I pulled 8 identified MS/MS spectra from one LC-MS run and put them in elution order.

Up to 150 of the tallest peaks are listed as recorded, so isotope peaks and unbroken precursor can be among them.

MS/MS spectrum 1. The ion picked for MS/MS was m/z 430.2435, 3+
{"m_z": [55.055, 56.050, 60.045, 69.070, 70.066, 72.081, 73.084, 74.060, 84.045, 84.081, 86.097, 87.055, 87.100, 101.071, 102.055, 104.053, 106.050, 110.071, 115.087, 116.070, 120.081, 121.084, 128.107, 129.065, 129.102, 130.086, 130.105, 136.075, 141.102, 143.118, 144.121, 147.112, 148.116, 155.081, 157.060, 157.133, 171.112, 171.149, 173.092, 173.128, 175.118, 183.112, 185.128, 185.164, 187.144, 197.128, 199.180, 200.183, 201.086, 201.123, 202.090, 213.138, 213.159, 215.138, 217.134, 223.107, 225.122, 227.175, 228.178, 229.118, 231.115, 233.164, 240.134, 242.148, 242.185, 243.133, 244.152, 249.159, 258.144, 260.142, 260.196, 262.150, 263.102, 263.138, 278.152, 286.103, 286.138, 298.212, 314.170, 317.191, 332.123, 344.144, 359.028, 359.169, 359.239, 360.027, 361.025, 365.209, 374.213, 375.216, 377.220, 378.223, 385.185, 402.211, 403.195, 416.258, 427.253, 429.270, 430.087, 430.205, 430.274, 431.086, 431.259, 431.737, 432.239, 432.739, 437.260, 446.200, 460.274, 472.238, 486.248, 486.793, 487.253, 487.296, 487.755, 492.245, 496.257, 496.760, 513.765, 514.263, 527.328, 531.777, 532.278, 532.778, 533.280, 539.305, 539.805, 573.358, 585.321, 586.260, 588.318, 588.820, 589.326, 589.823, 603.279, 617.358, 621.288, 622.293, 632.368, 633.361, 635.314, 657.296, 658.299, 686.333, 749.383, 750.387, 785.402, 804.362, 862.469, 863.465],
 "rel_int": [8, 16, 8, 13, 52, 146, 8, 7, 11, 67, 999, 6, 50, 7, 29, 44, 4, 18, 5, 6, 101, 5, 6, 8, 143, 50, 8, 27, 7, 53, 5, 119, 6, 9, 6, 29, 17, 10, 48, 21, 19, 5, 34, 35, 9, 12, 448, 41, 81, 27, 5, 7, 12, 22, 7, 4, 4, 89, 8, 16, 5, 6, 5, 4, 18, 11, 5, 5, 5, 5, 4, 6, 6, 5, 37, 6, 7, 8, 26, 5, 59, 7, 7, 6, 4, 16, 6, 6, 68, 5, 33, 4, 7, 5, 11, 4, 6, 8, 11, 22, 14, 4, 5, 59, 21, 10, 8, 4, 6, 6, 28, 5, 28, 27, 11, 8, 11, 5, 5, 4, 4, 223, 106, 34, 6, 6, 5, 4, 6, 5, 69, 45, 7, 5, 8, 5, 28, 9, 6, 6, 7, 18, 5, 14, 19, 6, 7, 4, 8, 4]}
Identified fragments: 86.097: Imm-L/I | 199.180: a2 | 531.777: y9++ | 72.081: Imm-V | 129.102: y1-H2O | 147.112: y1 | 532.278: y9++ M+1 | 227.175: b2 | 201.086: int. AE | 588.318: y10++ | 84.081: Imm-K-NH3 | 130.086: y1-NH3 | 87.100: Imm-L/I M+1 | 173.092: int. AE-CO | 588.820: y10++ M+1 | 104.053: Imm-M | 200.183: a2 M+1 | 278.152: y2 | 185.128: int. IA | 532.778: y9++ M+2 | 377.220: y3 | 102.055: Imm-E | 157.133: int. IA-CO | 621.288: y5 | 314.170: int. IAE | 215.138: int. EL-CO | 749.383: y6 | 242.185: int. LK | 84.045: Imm-E-H2O | 243.133: int. EL | 496.257: y8++ | 622.293: y5 M+1 | 228.178: b2 M+1 | 73.084: Imm-V M+1 | 603.279: y5-H2O | 492.245: y4 | 130.105: y1-H2O M+1 | 862.469: y7 | 298.212: b3 | 74.060: y1++ | 589.326: y10++ M+2 | 344.144: int. EDV | 533.280: y9++ M+3 | 750.387: y6 M+1 | 472.238: int. KEDV | 427.253: b4 | 148.116: y1 M+1 | 496.760: y8++ M+1 | 231.115: int. VM | 258.144: int. KE | 589.823: y10++ M+3 | 260.142: y2-H2O | 202.090: int. AE M+1 | 240.134: int. KE-H2O | 225.122: int. EL-H2O | 378.223: y3 M+1 | 863.465: y7 M+1
Call: LIAELKEDVMK (confident)
Calculated monoisotopic mass: 1287.7108 Da; Precursor mass error: -1.7 ppm; Bond coverage: 10 of 10; Taxon: Cryptococcus neoformans
Likely also present: HFATEAFLGAAR/3 at m/z 430.89, with 175.118: y1 | 317.191: y3 | 374.213: y4 | 487.296: y5 | 586.260: b5 | 657.296: b6 | 804.362: b7

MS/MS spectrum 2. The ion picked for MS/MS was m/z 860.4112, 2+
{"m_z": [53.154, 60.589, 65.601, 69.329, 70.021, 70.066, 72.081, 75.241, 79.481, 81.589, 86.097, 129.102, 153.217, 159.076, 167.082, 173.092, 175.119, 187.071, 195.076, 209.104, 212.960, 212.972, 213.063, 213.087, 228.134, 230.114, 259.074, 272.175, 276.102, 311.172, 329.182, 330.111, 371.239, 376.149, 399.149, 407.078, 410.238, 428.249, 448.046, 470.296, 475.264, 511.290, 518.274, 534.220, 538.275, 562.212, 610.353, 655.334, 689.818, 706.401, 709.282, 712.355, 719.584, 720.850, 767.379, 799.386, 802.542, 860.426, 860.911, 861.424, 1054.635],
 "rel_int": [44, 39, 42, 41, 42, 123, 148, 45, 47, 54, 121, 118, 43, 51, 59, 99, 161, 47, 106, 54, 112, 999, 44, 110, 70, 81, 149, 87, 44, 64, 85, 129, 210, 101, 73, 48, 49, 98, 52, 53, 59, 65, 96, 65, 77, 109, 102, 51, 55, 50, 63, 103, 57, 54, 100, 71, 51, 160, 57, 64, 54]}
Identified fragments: 371.239: y3 | 175.119: y1 | 72.081: Imm-V | 70.066: Imm-P | 86.097: Imm-L/I | 562.212: b5 | 712.355: y6 | 376.149: int. PDY | 767.379: y13++ | 518.274: y4 | 399.149: b4 | 799.386: y7 | 534.220: a5 | 709.282: b6 | 655.334: y5 | 159.076: a2 | 187.071: b2
Call: DAPDYFVLSGHM[Oxidation]PVR (confident)
Calculated monoisotopic mass: 1718.8086 Da; Precursor mass error: -0.5 ppm; Bond coverage: 10 of 14; Taxon: Cryptococcus neoformans

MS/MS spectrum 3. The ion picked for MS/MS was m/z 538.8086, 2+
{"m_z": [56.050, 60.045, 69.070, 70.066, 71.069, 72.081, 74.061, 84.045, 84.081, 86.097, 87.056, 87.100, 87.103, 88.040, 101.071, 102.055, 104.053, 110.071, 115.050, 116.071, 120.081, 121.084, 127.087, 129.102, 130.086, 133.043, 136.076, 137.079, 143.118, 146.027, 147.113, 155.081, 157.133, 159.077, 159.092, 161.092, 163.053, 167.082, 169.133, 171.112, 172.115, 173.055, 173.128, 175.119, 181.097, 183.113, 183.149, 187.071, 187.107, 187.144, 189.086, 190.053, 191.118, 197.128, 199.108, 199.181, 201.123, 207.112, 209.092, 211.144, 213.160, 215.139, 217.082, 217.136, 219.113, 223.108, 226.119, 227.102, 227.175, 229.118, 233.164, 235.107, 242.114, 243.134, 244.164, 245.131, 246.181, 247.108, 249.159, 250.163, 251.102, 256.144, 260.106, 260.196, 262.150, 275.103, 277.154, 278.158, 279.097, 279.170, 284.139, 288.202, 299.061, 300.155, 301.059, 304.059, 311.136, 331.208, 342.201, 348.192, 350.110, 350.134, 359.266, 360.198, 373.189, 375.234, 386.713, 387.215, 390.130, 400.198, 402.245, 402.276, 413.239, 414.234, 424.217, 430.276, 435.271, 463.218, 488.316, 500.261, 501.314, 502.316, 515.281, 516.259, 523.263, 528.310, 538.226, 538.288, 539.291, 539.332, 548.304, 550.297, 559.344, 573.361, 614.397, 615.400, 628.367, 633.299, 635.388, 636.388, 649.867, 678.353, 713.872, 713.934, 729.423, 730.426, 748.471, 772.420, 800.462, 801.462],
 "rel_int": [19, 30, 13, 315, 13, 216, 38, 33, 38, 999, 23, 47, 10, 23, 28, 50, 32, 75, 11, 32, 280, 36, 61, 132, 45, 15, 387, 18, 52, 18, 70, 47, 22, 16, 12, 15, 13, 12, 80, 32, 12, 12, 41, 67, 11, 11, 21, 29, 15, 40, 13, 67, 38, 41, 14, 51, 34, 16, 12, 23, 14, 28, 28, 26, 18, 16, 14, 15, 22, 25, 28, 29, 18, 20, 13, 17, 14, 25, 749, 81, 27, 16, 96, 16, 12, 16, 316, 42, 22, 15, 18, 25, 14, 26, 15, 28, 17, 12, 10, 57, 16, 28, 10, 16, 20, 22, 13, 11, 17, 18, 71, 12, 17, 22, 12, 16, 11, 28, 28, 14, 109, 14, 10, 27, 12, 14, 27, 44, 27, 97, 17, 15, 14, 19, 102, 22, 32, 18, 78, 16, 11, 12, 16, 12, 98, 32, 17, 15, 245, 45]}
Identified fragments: 86.097: Imm-L/I | 249.159: a2 | 136.076: Imm-Y | 277.154: b2 | 800.462: y7 | 72.081: Imm-V | 501.314: y4 | 614.397: y5 | 729.423: y6 | 250.163: a2 M+1 | 402.245: y3 | 175.119: y1 | 348.192: b3 | 87.100: Imm-L/I M+1 | 801.462: y7 M+1 | 278.158: b2 M+1 | 201.123: int. DL-CO | 730.426: y6 M+1 | 235.107: int. YA | 187.071: int. AD | 350.134: int. YAD | 463.218: b4 | 300.155: int. ADL | 229.118: int. DL | 288.202: y2 | 87.056: Imm-N | 88.040: Imm-D | 615.400: y5 M+1 | 137.079: Imm-Y M+1 | 159.077: int. AD-CO | 207.112: int. YA-CO | 502.316: y4 M+1 | 213.160: int. LV
Call: LYADLVNLR (confident)
Calculated monoisotopic mass: 1075.6026 Da; Precursor mass error: +0.0 ppm; Bond coverage: 7 of 8; Taxon: Cryptococcus neoformans

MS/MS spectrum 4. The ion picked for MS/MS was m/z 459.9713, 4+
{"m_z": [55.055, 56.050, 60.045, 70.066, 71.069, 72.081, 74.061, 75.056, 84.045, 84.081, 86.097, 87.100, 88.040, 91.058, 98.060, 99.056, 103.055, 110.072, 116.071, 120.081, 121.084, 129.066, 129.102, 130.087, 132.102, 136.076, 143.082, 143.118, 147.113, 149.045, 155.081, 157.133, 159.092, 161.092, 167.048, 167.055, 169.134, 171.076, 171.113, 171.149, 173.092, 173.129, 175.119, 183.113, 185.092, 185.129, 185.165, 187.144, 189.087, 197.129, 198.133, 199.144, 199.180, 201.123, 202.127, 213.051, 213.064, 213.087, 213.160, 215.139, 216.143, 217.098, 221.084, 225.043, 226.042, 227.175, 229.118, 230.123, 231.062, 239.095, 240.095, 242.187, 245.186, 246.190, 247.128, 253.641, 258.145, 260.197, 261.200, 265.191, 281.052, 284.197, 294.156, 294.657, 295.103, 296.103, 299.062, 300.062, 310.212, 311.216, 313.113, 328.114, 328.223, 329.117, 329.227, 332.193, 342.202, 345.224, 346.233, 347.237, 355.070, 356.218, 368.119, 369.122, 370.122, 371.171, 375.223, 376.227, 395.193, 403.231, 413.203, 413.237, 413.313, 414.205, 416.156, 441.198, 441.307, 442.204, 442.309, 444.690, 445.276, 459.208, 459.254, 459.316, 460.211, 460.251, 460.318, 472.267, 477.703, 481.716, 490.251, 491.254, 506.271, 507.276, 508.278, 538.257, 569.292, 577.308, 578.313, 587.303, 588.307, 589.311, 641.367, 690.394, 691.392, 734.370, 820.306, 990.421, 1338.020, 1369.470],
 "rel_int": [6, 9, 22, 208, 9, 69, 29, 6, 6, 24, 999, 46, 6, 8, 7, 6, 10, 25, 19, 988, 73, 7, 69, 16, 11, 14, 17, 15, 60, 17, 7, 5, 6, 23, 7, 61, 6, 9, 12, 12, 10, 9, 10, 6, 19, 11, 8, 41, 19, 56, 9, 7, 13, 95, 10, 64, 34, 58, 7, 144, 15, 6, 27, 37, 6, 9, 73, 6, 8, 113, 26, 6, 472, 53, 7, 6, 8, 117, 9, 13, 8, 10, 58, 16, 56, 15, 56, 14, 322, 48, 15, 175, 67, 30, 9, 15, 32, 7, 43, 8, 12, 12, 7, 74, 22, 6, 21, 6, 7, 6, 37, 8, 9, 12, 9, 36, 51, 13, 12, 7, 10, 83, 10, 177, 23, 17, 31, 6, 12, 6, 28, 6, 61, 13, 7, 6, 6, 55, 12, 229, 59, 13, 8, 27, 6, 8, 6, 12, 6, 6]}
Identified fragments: 86.097: Imm-L/I | 120.081: Imm-F | 587.303: y5 | 70.066: Imm-P | 328.114: int. PDD | 260.197: y2 | 201.123: int. DL-CO | 121.084: Imm-F M+1 | 229.118: int. DL | 129.102: y1-H2O | 147.113: y1 | 588.307: y5 M+1 | 213.087: int. PD | 294.156: y5++ | 87.100: Imm-L/I M+1 | 441.198: int. PDDI | 329.117: int. PDD M+1 | 74.061: y1++ | 490.251: y4 | 110.072: Imm-H | 84.081: Imm-K-NH3 | 161.092: a2 | 60.045: a1 | 375.223: y3 | 185.092: int. PD-CO | 189.087: b2 | 130.087: y1-NH3 | 294.657: y5++ M+1 | 143.118: int. LG-CO | 136.076: Imm-Y | 589.311: y5 M+2 | 442.204: int. PDDI M+1 | 171.113: int. LG | 990.421: b9 | 202.127: int. DL-CO M+1 | 284.197: int. LGL | 261.200: y2 M+1 | 171.076: b2-H2O | 71.069: Imm-P M+1 | 416.156: int. YHD | 231.062: int. DD | 734.370: y6 | 368.119: int. HDD | 491.254: y4 M+1 | 376.227: y3 M+1 | 230.123: int. DL M+1 | 820.306: b7 | 242.187: y2-H2O | 569.292: y5-H2O | 88.040: Imm-D
Call: STTYHDDLGLFPDDIK (probable)
Calculated monoisotopic mass: 1835.8578 Da; Precursor mass error: -0.9 ppm; Bond coverage: 9 of 15; Taxon: Cryptococcus neoformans

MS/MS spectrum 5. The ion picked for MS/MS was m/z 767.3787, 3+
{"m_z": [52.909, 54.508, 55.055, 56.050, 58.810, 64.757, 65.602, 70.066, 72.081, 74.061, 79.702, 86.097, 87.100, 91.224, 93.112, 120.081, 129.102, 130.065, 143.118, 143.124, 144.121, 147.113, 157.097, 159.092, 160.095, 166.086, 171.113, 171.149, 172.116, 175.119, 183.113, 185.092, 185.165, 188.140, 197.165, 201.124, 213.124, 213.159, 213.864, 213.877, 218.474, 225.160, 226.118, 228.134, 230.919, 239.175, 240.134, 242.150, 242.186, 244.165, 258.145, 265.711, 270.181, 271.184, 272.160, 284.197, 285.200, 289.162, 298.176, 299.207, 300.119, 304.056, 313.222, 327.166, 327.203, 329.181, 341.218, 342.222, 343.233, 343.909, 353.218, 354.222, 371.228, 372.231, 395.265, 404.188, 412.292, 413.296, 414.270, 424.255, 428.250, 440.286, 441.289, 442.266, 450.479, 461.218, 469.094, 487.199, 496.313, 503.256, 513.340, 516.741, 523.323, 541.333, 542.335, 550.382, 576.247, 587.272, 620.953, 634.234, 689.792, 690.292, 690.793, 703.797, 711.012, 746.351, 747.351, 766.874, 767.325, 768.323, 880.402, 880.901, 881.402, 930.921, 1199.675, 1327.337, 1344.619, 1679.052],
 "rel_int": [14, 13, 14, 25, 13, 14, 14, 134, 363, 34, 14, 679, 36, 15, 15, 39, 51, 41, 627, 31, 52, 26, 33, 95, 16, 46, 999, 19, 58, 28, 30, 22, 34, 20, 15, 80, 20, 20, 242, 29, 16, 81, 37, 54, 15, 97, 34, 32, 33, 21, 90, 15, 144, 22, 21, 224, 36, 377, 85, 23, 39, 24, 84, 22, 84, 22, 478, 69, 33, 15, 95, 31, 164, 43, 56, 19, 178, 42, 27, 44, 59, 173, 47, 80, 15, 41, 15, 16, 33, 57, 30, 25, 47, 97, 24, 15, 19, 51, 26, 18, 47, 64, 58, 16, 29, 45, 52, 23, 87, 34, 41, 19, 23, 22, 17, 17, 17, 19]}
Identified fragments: 171.113: b2 | 86.097: Imm-L/I | 143.118: a2 | 341.218: b4 | 289.162: y2 | 72.081: Imm-V | 284.197: b3 | 412.292: a5 | 440.286: b5 | 371.228: int. LGVT | 270.181: int. VLG | 70.066: Imm-P | 541.333: b6 | 159.092: Imm-W | 258.145: int. GVT | 298.176: int. VTP | 313.222: a4 | 201.124: int. VT | 342.222: b4 M+1 | 172.116: b2 M+1 | 503.256: y4 | 144.121: a2 M+1 | 129.102: int. GV-CO | 441.289: b5 M+1 | 523.323: b6-H2O | 372.231: int. LGVT M+1 | 413.296: a5 M+1 | 880.402: y14++ | 226.118: int. PQ | 285.200: b3 M+1 | 87.100: Imm-L/I M+1 | 240.134: int. GVT-H2O | 74.061: Imm-T | 185.165: int. VL-CO | 157.097: int. GV | 513.340: a6 | 183.113: int. VT-H2O | 175.119: y1 | 516.741: y9++ | 542.335: b6 M+1 | 881.402: y14++ M+2 | 271.184: int. VLG M+1 | 930.921: y15++ | 327.166: int. TPQ | 213.159: int. VL | 880.901: y14++ M+1 | 404.188: y3 | 160.095: Imm-W M+1 | 487.199: int. TPQC[Carbamidomethyl]
Call: AVLGVTPQC[Carbamidomethyl]WRPPYGDVDNR (confident)
Calculated monoisotopic mass: 2299.1168 Da; Precursor mass error: -1.1 ppm; Bond coverage: 10 of 19; Taxon: Cryptococcus neoformans

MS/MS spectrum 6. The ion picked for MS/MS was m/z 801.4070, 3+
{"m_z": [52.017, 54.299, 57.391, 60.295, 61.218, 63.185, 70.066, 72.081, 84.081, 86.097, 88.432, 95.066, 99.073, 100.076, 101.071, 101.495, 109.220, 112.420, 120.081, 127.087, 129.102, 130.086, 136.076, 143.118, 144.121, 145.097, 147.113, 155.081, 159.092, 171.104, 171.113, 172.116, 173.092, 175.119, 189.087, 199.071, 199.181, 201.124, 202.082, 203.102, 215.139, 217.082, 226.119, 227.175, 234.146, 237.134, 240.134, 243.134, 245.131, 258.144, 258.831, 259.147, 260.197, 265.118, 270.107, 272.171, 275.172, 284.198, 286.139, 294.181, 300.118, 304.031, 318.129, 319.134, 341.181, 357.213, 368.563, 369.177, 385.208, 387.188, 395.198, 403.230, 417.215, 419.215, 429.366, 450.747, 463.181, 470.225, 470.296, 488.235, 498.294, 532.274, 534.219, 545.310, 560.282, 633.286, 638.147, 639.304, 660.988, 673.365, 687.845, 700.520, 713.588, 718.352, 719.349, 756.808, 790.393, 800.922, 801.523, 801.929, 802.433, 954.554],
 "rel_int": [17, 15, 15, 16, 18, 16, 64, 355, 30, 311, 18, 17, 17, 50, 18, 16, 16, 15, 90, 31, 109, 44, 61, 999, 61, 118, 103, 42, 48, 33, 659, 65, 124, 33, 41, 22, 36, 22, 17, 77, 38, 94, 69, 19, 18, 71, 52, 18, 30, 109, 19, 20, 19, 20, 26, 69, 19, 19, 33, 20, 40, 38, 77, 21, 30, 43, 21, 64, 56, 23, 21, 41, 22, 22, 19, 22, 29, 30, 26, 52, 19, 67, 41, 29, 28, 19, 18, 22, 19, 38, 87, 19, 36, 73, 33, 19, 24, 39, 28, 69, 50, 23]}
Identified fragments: 143.118: a2 | 171.113: b2 | 72.081: Imm-V | 86.097: Imm-L/I | 173.092: int. TA | 145.097: int. TA-CO | 258.144: b3 | 129.102: y1-H2O | 147.113: y1 | 217.082: int. SE | 318.129: int. SET | 718.352: y5 | 532.274: y4 | 172.116: b2 M+1 | 70.066: Imm-P | 369.177: b4-H2O | 136.076: Imm-Y | 144.121: a2 M+1 | 240.134: b3-H2O | 488.235: b5 | 159.092: Imm-W | 130.086: y1-NH3 | 155.081: int. TA-H2O | 189.087: int. SE-CO | 403.230: y3 | 300.118: int. SET-H2O | 215.139: int. LT | 199.181: int. LL-CO | 719.349: y5 M+1 | 470.225: b5-H2O | 84.081: Imm-K-NH3 | 387.188: b4 | 199.071: int. SE-H2O | 395.198: y6++ | 319.134: int. SET M+1 | 259.147: b3 M+1 | 265.118: int. TY | 633.286: b6-H2O | 275.172: y2 | 227.175: int. LL | 284.198: int. GLL | 101.071: Imm-Q
Call: AVSETYPVAHSSGLLTAWEQQK (probable)
Calculated monoisotopic mass: 2401.1914 Da; Precursor mass error: +3.2 ppm; Bond coverage: 10 of 21; Taxon: Cryptococcus neoformans

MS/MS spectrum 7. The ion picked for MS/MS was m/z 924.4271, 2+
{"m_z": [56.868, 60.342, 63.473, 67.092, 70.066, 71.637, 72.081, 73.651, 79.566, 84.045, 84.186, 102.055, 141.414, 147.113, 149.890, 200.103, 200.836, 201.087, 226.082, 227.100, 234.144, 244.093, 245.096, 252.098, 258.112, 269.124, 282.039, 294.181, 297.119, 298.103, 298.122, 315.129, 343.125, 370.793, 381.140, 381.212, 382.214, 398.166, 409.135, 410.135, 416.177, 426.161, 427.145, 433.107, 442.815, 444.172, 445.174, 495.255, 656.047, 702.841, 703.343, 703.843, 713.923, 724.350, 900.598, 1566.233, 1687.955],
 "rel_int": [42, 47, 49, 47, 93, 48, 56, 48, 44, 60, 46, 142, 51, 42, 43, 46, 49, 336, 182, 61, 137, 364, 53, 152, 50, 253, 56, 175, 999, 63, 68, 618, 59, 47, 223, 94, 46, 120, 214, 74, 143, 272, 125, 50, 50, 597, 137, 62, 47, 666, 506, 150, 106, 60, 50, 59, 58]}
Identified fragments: 297.119: b3-H2O | 702.841: y12++ | 315.129: b3 | 444.172: b4 | 703.343: y12++ M+1 | 244.093: b2 | 201.087: int. AE | 426.161: b4-H2O | 226.082: b2-H2O | 294.181: int. PPV | 703.843: y12++ M+2 | 416.177: a4 | 102.055: a1 | 234.144: y2 | 445.174: b4 M+1 | 427.145: b4-NH3 | 381.212: y3 | 70.066: Imm-P | 298.122: b3-H2O M+1 | 298.103: b3-NH3 | 495.255: y4 | 227.100: int. EP | 84.045: Imm-E-H2O | 72.081: Imm-V | 245.096: b2 M+1 | 382.214: y3 M+1 | 147.113: y1
Call: ENAEPPVSDIDWNFSK (probable)
Calculated monoisotopic mass: 1846.8374 Da; Precursor mass error: +1.2 ppm; Bond coverage: 7 of 15; Taxon: Cryptococcus neoformans

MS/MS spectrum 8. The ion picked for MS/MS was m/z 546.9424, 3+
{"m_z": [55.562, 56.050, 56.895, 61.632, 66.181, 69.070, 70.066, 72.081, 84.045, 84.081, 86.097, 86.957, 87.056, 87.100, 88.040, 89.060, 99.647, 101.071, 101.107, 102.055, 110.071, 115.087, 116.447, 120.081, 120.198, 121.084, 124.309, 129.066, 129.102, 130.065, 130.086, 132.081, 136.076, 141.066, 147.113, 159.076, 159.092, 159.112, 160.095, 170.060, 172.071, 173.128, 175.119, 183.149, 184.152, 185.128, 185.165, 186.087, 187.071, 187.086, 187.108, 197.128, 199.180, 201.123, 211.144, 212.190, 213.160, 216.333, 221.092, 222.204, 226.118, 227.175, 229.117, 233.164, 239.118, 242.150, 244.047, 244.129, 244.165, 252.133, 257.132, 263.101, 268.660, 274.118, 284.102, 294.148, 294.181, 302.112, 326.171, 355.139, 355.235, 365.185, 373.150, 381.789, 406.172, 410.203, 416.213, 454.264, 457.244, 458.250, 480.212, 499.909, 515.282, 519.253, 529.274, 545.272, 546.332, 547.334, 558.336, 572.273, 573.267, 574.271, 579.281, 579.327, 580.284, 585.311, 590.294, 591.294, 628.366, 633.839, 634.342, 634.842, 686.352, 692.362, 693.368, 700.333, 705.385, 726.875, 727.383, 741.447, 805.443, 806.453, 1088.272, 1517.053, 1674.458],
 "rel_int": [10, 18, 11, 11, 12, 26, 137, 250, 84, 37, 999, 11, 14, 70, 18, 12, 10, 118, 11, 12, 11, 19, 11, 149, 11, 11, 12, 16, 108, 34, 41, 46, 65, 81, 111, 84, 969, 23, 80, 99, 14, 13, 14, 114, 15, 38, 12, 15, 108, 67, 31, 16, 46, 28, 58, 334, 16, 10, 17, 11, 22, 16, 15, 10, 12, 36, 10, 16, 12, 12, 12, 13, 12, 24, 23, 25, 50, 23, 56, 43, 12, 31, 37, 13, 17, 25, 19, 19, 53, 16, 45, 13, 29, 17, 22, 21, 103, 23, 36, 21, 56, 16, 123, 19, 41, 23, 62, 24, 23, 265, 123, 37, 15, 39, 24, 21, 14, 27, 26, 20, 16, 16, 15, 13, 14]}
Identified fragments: 86.097: Imm-L/I | 159.092: Imm-W | 633.839: y10++ | 120.081: Imm-F | 70.066: Imm-P | 634.342: y10++ M+1 | 101.071: Imm-Q | 183.149: int. PL-CO | 147.113: y1 | 187.071: b2 | 129.102: y1-H2O | 159.076: a2 | 84.045: Imm-Q-NH3 | 160.095: Imm-W M+1 | 87.100: Imm-L/I M+1 | 136.076: Imm-Y | 211.144: int. PL | 326.171: int. PLD | 457.244: y3 | 294.181: y2 | 355.139: b3-H2O | 130.086: y1-NH3 | 84.081: Imm-K-NH3 | 373.150: b3 | 634.842: y10++ M+2 | 242.150: int. LQ | 201.123: int. LD-CO | 726.875: y11++ | 727.383: y11++ M+1 | 274.118: int. DW-CO | 585.311: y9++ | 302.112: int. DW | 572.273: y4 | 700.333: y5 | 454.264: int. PLDK | 88.040: Imm-D | 244.129: int. DK | 458.250: y3 M+1 | 184.152: int. PL-CO M+1 | 229.117: int. LD | 101.107: Imm-K | 121.084: Imm-F M+1
Call: ADWPLDKLQDYFK (confident)
Calculated monoisotopic mass: 1637.8090 Da; Precursor mass error: -2.2 ppm; Bond coverage: 8 of 12; Taxon: Cryptococcus neoformans

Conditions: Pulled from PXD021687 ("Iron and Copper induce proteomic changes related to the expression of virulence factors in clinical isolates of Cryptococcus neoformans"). Species: Cryptococcus neoformans VNI. Sample conditions: strain: clinical isolate 2807 (VNI); material: cytoplasmic protein extract of yeast cells; medium: minimal medium. Peptides were produced with trypsin as the protease. Instrument for these spectra: Q Exactive HF.